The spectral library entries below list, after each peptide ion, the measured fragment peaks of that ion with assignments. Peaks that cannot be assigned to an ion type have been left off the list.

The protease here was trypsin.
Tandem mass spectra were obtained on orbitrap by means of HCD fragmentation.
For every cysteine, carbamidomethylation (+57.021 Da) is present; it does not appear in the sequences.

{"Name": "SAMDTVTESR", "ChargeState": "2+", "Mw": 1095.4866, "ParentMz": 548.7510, "peakList": [[102.055,6.49,"imm. E"],[104.053,100.00,"imm. M"],[131.081,67.87,"a2"],[159.076,57.28,"b2"],[175.118,35.52,"y1"],[247.074,27.93,"internal-MD"],[262.150,30.88,"y2"],[492.238,44.36,"y4"],[591.306,34.45,"y5"],[692.350,51.86,"y6"],[789.363,9.43,"y7-H2O"],[807.381,88.82,"y7"]]}
Est. probability: 99%